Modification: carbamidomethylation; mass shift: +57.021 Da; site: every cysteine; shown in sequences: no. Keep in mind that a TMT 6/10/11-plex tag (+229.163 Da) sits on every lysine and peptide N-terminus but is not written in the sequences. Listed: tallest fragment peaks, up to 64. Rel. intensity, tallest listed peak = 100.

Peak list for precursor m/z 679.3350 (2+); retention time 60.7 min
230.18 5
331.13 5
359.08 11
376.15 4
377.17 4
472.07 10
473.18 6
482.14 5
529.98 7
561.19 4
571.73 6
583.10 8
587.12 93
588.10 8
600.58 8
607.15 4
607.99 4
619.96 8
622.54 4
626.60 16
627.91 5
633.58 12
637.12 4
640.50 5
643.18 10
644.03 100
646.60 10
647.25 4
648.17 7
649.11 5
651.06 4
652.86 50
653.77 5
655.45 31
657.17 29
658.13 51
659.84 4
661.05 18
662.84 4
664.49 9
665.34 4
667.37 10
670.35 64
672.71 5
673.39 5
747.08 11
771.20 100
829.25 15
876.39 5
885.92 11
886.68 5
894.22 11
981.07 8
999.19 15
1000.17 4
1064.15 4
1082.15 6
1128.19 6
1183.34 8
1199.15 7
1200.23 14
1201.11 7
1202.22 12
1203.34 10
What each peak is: 771.20: y6, 999.19: y8, 359.08: b1, 472.07: b2, 587.12: b3, 747.08: b4, 894.22: b5, 981.07: b6, 1082.15: b7, 1183.34: b8, 876.39: b5-H2O, 1064.15: b7-H2O, 331.13: a1, 670.35: p-H2O^2+, 588.10: b3 13C, 1000.17: y8 13C
Interpretation: ELDCFSTTR
Estimated probability: 99%
Runners-up: n/a
Mods: only the fixed ones | Molecular formula: C54[13C]4H93N14[15N]O20S | Precursor error: +0.6 ppm | Intensity explained: 39% | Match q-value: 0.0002 | From protein: BCLAF1 and THRAP3 family member 3 (Bclaf3, A2AG58) | Position in protein: 339-347 | Precursor neutral mass: 1356.655 Da

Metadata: Species sampled: Mus musculus. The proteins underwent trypsin digestion. For these spectra the fragmentation method was CID. Low-resolution MS/MS; allow 0.5 m/z on fragment masses.